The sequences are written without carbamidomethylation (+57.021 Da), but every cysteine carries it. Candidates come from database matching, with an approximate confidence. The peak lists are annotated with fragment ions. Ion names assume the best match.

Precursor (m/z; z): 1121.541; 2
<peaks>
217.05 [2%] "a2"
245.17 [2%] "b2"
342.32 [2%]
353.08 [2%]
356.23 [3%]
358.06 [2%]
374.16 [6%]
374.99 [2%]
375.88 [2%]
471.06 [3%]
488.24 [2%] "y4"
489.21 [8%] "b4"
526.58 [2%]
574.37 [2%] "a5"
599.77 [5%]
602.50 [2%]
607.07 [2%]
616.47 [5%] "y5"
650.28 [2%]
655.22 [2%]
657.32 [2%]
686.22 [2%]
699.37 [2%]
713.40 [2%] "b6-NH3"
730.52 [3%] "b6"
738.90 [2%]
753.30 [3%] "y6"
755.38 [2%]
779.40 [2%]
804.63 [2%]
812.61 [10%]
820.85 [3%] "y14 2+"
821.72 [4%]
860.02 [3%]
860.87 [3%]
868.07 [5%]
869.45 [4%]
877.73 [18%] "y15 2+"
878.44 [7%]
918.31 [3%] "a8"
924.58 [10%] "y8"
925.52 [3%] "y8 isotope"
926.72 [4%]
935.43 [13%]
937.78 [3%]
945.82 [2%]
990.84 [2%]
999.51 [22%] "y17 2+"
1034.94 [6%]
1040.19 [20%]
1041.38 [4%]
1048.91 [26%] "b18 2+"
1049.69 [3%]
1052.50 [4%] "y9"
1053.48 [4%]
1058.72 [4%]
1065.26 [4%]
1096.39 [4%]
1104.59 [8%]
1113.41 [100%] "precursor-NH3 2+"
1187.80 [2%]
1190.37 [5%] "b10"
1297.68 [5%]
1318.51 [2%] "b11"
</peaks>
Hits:
#1 LMEDLQSEEDKGNHQNKVK (prob. 99%)
Mods: none
Cleavages seen: 10 of 18
Protein match: Myosin-4 (unc-54, P02566)
Protein positions: 1015-1033
Order taken from the database: L1-M2, E3-D4, S7-D10, G12-N13, N16-V18

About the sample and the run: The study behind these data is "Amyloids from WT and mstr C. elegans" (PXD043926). This one is from Caenorhabditis elegans. The study profiles the amyloid proteome of Caenorhabditis elegans, comparing wild-type (N2) worms with an mstr strain. Amyloids were enriched from young adult worms and analysed by bottom-up proteomics. Young adult worms homogenized in NP-40 lysis buffer, Benzonase-treated; insoluble pellet washed, amyloids recovered in water washes and salted out with 200 mM NaCl; trypsin and chymotrypsin digestion; Orbitrap Fusion Lumos LC-MS/MS. The sample: strain: N2; genotype: wild type; material: whole worms; time: young adult; extract: amyloid enrichment (water-recovered, NaCl-precipitated insoluble fraction). For digestion, trypsin was used. MS2 spectra: HCD, acquired on Orbitrap Fusion Lumos. Fragment tolerance: 0.5 m/z.